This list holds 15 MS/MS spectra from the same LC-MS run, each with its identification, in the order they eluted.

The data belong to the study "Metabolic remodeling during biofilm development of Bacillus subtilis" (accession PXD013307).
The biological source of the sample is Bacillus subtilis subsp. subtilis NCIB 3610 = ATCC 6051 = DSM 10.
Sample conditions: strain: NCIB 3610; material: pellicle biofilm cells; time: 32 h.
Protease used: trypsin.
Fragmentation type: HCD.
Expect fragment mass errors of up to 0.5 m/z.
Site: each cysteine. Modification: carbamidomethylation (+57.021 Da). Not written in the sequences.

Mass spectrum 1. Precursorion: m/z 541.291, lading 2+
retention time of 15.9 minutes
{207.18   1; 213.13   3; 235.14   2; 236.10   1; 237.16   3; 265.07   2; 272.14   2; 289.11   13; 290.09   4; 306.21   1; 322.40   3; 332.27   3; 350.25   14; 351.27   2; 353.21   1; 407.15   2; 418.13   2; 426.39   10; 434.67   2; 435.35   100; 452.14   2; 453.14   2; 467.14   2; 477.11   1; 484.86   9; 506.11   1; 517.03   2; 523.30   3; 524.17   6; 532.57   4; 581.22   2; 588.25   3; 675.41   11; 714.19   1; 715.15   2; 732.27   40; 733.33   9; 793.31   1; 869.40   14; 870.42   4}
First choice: IVHGSAVENR
How sure: very high
Peak annotations: y2 = 289.11 | y3 = 418.13 | y5 = 588.25 | y6 = 675.41 | y7 = 732.27 | y8 = 869.40 | y8++ = 435.35 | y9++ = 484.86 | b2 = 213.13 | b3 = 350.25 | y2-NH3 = 272.14 | y8-H2O++ = 426.39 | b3-H2O = 332.27 | b3 isotope = 351.27 | y7 isotope = 733.33 | y8 isotope = 870.42

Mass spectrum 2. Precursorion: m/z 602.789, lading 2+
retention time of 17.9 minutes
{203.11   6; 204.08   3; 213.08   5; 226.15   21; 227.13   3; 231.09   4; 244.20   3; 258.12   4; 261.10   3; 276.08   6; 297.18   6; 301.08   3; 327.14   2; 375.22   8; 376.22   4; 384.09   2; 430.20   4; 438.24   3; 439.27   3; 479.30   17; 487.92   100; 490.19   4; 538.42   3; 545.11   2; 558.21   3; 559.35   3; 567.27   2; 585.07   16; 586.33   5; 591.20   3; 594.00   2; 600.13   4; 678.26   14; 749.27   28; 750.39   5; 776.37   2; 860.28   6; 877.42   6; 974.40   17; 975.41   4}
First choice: ETPQASTDVEK
How sure: very high
Peak annotations: y2 = 276.08 | y4 = 490.19 | y5 = 591.20 | y6 = 678.26 | y7 = 749.27 | y8 = 877.42 | y9 = 974.40 | y9++ = 487.92 | b2 = 231.09 | y2-H2O = 258.12 | y8-NH3 = 860.28 | b2-H2O = 213.08 | b4-H2O = 438.24 | a2 = 203.11 | y7 isotope = 750.39 | y9 isotope = 975.41

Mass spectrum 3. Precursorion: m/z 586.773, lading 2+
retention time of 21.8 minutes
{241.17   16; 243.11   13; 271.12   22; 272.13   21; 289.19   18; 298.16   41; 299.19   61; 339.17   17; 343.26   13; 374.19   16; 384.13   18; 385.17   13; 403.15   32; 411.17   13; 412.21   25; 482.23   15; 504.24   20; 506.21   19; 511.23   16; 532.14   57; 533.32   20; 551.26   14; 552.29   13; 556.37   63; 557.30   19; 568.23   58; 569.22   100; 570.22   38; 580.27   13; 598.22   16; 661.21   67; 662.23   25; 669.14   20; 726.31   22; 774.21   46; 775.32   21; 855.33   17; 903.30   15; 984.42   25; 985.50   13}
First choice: (-17.03)-QEHQYPPYK
How sure: high
Peak annotations: y4 = 504.24 | b2 = 241.17 | b4 = 506.21 | b5 = 669.14

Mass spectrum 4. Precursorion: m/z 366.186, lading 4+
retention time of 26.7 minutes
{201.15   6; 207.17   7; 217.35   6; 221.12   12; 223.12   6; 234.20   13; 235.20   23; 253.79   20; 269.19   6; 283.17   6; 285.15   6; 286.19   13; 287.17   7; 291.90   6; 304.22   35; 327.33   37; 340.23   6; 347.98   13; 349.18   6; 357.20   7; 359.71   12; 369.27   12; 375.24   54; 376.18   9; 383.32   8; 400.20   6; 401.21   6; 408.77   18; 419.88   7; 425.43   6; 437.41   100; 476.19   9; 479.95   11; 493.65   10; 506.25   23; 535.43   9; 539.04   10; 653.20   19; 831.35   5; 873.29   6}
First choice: GYFHRPDLTAER
How sure: very high
Peak annotations: y2 = 304.22 | y3 = 375.24 | y4 = 476.19 | b2 = 221.12 | b7 = 873.29 | b7++ = 437.41 | b8++ = 493.65 | y3-H2O = 357.20 | y9-H2O++ = 539.04 | b9-H2O++ = 535.43 | a3 = 340.23 | y3 isotope = 376.18

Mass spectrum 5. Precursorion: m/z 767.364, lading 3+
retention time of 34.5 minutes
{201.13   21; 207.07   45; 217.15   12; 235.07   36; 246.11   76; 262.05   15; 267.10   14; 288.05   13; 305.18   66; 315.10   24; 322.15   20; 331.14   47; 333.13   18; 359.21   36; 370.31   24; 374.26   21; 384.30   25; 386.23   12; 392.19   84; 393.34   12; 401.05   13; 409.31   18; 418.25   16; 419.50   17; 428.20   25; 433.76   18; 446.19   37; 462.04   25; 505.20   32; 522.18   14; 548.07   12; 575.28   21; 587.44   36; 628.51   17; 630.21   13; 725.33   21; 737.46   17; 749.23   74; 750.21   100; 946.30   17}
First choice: AYHSGNHVFIEVEDDGAGLNR
How sure: high
Peak annotations: y6 = 587.44 | y8++ = 409.31 | y9 = 946.30 | b2 = 235.07 | b6 = 630.21 | b8++ = 433.76 | b11++ = 628.51 | b11+++ = 419.50 | b2-H2O = 217.15 | b7-H2O = 749.23 | a2 = 207.07 | b7++ or y3-H2O = 384.30

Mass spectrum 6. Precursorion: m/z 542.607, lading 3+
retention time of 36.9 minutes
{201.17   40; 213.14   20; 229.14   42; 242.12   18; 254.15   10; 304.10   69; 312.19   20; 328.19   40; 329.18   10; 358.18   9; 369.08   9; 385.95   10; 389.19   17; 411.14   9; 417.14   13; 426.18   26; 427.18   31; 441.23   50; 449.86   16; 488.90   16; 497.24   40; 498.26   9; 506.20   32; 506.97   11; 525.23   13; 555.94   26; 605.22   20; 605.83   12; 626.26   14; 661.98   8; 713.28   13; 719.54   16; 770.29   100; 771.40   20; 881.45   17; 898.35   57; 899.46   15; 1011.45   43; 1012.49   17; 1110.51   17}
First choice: GMDIVVLQGSEAGGHR
How sure: very high
Peak annotations: y2 = 312.19 | y3 = 369.08 | y4 = 426.18 | y5 = 497.24 | y6 = 626.26 | y7 = 713.28 | y8 = 770.29 | y8++ = 385.95 | y9 = 898.35 | y9++ = 449.86 | y10 = 1011.45 | y10++ = 506.20 | y11 = 1110.51 | y11++ = 555.94 | y12++ = 605.22 | y13++ = 661.98 | y14++ = 719.54 | b3 = 304.10 | b4 = 417.14 | a4 = 389.19 | y5 isotope = 498.26 | y8 isotope = 771.40 | y9 isotope = 899.46 | y10 isotope = 1012.49

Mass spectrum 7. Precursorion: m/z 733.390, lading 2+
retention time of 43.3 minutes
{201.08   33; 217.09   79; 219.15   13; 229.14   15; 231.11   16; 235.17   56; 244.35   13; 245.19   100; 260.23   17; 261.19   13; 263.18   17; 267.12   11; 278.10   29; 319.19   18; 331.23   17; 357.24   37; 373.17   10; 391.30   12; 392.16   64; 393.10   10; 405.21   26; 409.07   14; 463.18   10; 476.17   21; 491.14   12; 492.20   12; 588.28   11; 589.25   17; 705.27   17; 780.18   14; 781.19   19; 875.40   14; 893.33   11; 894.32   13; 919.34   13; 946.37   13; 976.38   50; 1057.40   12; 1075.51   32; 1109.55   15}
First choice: DIQYAYQNLPIK
How sure: high
Peak annotations: y2 = 260.23 | y3 = 357.24 | y7 = 875.40 | b2 = 229.14 | a2 = 201.08 | b9 or y9 = 1109.55

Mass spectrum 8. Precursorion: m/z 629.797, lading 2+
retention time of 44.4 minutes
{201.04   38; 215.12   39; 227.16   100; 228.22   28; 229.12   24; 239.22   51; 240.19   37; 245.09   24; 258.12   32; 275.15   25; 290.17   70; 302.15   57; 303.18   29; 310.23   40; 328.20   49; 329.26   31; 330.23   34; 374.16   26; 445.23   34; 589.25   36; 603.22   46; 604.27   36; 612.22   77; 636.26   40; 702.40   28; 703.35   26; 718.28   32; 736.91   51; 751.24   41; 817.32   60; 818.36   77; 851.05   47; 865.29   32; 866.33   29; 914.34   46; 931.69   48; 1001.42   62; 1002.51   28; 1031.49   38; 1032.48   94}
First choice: GSLSYDWFQR
How sure: high
Peak annotations: y4 = 636.26 | y5 = 751.24 | y6 = 914.34 | y7 = 1001.42 | b3 = 258.12 | y7 isotope = 1002.51

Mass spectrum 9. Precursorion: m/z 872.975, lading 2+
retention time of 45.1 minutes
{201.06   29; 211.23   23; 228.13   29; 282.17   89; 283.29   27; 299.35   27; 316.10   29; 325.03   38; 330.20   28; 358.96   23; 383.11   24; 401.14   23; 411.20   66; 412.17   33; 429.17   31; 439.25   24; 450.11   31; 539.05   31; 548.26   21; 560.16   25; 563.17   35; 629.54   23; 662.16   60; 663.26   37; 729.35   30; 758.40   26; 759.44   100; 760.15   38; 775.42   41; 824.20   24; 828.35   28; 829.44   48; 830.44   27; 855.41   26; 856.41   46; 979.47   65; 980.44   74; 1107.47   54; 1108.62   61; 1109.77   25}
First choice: VKPALEQGFIVLCDR
How sure: very high
Peak annotations: y3 = 450.11 | y4 = 563.17 | y5 = 662.16 | y6 = 775.42 | y8 = 979.47 | y9 = 1107.47 | y13++ = 759.44 | b2 = 228.13 | b3 = 325.03 | y6-NH3 = 758.40

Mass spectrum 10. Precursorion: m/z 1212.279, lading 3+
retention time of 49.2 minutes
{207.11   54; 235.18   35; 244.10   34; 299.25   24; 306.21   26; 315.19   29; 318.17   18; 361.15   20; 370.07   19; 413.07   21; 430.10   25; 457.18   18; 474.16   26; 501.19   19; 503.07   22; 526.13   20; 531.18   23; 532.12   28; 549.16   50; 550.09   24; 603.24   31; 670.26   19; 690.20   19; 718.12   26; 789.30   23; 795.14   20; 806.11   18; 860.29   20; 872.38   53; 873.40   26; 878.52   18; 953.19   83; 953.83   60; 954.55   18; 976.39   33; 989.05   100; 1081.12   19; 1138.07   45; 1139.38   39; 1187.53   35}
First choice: SFANEWAASGIQVNAIAPGYISTANTKPIRDDEK
How sure: high
Peak annotations: y7 = 872.38 | y17++ = 953.19 | y21++ = 1138.07 | y22++ = 1187.53 | b2 = 235.18 | b3 = 306.21 | b5 = 549.16 | b7 = 806.11 | b5-H2O = 531.18 | b5-NH3 = 532.12 | b7-NH3 = 789.30 | b8-NH3 = 860.29 | a2 = 207.11 | b5 isotope = 550.09 | y7 isotope = 873.40

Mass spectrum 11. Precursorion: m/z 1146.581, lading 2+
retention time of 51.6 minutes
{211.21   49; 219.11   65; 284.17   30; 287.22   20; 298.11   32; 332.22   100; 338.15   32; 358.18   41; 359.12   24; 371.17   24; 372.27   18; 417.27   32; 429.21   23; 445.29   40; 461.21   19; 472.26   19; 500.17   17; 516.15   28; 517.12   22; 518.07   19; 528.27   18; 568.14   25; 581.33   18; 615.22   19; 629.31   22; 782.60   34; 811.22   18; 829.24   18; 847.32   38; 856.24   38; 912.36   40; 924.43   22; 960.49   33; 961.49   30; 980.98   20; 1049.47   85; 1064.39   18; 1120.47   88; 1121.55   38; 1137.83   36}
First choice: FALISADELIVAHTNETEYR
How sure: very high
Peak annotations: y2 = 338.15 | y4 = 568.14 | y6 = 811.22 | y7 = 912.36 | y8 = 1049.47 | y9 = 1120.47 | y16++ = 924.43 | y17++ = 980.98 | b2 = 219.11 | b3 = 332.22 | b4 = 445.29 | b8 = 847.32 | b9 = 960.49 | a4 = 417.27 | prec-H2O++ = 1137.83 | y9 isotope = 1121.55

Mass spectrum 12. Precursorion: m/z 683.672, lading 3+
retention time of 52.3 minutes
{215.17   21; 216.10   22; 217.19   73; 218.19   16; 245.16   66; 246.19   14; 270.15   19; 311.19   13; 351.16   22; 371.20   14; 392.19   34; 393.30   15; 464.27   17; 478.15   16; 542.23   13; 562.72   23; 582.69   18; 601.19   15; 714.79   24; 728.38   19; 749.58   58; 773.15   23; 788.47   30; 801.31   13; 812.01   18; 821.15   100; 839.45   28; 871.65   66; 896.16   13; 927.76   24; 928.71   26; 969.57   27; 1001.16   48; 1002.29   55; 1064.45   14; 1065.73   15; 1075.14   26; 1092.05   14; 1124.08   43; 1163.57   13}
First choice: EDLFGDALEGYYIRPYK
How sure: high
Peak annotations: y6 = 839.45 | y7 = 1002.29 | y13++ = 773.15 | b2 = 245.16 | a2 = 217.19

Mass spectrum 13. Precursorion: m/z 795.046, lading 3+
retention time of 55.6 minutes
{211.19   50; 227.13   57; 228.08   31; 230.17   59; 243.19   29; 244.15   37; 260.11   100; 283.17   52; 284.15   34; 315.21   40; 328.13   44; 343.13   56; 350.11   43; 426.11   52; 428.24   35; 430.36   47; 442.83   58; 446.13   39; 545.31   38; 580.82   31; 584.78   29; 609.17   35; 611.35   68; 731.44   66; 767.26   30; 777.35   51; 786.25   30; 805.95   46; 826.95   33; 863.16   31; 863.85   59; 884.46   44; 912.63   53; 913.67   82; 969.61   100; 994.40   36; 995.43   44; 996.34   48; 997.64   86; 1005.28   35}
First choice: DGGLLEADYLDPETYGEVGEIK
How sure: high
Peak annotations: y2 = 260.11 | y4 = 446.13 | y5 = 545.31 | y7 = 731.44 | y9 = 995.43 | y11++ = 611.35 | b3 = 230.17 | b4 = 343.13 | b15++ = 826.95 | b18++ = 969.61 | y2-NH3 = 243.19

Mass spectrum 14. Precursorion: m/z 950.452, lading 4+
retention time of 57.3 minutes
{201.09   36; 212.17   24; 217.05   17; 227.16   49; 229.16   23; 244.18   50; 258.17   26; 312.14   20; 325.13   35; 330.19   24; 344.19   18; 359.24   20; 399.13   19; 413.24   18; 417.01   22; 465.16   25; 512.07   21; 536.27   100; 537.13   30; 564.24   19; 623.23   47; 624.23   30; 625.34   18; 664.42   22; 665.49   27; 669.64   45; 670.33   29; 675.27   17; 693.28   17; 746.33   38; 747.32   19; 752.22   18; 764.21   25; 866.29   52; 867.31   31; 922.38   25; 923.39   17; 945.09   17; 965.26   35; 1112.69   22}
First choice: TVSELYAPINGTVVEVNEDLDDSPEFVNESPYEK
How sure: high
Peak annotations: y4 = 536.27 | y5 = 623.23 | y5++ = 312.14 | y6 = 752.22 | y7 = 866.29 | y8 = 965.26 | y9 = 1112.69 | y11++ = 669.64 | b2 = 201.09 | b4 = 417.01 | b6 = 693.28 | b7 = 764.21 | b4-H2O = 399.13 | b5-H2O = 512.07 | b6-H2O = 675.27 | b7-H2O = 746.33 | y4 isotope = 537.13 | b7-H2O isotope = 747.32 | y7 isotope = 867.31

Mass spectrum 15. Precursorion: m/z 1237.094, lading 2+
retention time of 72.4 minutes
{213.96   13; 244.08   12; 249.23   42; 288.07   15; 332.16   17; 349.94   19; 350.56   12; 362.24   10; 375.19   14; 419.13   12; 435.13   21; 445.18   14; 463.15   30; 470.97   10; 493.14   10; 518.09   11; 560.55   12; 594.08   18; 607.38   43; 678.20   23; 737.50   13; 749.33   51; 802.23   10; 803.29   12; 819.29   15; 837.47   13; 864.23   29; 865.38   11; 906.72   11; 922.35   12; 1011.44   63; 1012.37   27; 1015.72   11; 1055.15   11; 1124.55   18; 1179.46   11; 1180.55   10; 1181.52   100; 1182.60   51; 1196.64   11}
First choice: TM(+15.99)TLMNELNDLGIFDAATSMLR
How sure: very high
Peak annotations: y2 = 288.07 | y3 = 419.13 | y5 = 607.38 | y6 = 678.20 | y7 = 749.33 | y8 = 864.23 | y9 = 1011.44 | y10 = 1124.55 | y11 = 1181.52 | b2 = 249.23 | b3 = 349.94 | b4 = 463.15 | b5 = 594.08 | b7 = 837.47 | b10 = 1179.46 | b3-H2O = 332.16 | b4-H2O = 445.18 | b7-H2O = 819.29 | a4 = 435.13 | a8 = 922.35 | y8 isotope = 865.38 | y9 isotope = 1012.37 | y11 isotope = 1182.60